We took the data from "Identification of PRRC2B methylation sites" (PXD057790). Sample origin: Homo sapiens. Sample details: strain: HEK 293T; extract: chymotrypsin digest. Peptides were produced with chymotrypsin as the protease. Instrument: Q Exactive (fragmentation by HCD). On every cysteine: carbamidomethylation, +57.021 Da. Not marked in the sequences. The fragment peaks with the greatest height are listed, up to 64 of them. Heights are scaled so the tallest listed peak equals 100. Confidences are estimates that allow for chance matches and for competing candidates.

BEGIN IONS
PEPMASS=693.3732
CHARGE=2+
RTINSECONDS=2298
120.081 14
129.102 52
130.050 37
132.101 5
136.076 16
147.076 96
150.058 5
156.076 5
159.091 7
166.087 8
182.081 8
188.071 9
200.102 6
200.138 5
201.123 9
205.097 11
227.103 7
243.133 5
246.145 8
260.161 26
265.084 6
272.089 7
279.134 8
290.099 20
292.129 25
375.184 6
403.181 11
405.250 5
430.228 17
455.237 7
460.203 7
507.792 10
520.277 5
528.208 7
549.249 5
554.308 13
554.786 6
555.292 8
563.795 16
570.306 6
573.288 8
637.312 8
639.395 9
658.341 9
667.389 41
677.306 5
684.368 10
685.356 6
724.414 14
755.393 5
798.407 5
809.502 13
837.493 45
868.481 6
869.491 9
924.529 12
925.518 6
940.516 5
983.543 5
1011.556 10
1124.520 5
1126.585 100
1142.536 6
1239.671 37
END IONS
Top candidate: SPNRVIGLSSDLQ (very strong)
Modified residues: none
Elemental formula: C58H100N18O21
Monoisotopic mass: 1384.7310 Da
Error: +0.6 ppm
Cleavages seen: 9 of 12
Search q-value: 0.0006
Organism: Homo sapiens
Measured neutral mass: 1384.732 Da
Cleavage: one end was not made by the enzyme
Peak identities: 130.050 = y1-NH3, 147.076 = y1, 201.123 = LS internal, 243.133 = y2-NH3, 260.161 = y2, 272.089 = SSD-H2O internal, 290.099 = SSD internal, 375.184 = y3, 403.181 = LSSD internal, 455.237 = b4, 549.249 = y5, 554.308 = b5, 554.786 = b11-H2O 2+, 555.292 = b11-NH3 2+, 563.795 = b11 2+, 639.395 = a6, 667.389 = b6, 684.368 = p-H2O 2+, 724.414 = b7, 809.502 = a8, 837.493 = b8, 924.529 = b9, 1011.556 = b10, 1126.585 = b11, 1239.671 = b12